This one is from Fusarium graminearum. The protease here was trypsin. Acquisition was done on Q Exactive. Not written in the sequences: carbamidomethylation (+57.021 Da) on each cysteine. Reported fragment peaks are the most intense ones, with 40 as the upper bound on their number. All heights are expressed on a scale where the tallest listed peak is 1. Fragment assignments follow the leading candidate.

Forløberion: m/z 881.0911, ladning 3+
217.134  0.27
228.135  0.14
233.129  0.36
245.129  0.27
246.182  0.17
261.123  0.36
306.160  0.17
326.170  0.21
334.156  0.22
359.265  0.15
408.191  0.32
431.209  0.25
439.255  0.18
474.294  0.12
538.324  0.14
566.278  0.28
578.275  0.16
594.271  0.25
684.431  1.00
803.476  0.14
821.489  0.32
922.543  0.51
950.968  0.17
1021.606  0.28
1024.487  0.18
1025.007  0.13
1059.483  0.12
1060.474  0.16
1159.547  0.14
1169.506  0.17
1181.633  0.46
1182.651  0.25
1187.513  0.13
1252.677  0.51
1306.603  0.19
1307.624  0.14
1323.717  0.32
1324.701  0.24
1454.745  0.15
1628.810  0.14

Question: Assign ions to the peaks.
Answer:
y2 246.182
y3 359.265
y4 474.294
y6 684.431
y7 821.489
y8 922.543
y9 1021.606
y10 1181.633
y11 1252.677
y12 1323.717
y13 1454.745
y15 1628.810
y19(2+) 950.968
y20(2+) 1024.487
b2 261.123
b3 408.191
b4 594.271
b11 1187.513
y7-18 803.476
b11-18 1169.506
a2 233.129
a4 566.278
int PF-28 217.134
int PF 245.129
int FW-28 306.160
int PLD 326.170
int FW 334.156
int PFW 431.209
int PLDL 439.255
int PLDLV 538.324
int PFWF 578.275

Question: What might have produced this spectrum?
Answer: YPFWFGGSASSMAACVTHPLDLVK (prob. 0.99)

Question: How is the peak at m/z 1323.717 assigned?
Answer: m/z 1323.717 represents y12, namely the last 12 residues (AACVTHPLDLVK), charge 1+.

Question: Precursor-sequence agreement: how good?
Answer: From the calculated m/z, 881.0908, an error of +0.4 ppm follows.

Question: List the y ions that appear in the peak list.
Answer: y2, y3, y4, y6, y7, y8, y9, y10, y11, y12, y13, y15, y19 and y20.

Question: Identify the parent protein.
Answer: Chromosome 1, complete genome (FG01448.1, A0A098D560, Gibberella zeae), residues 31 to 54.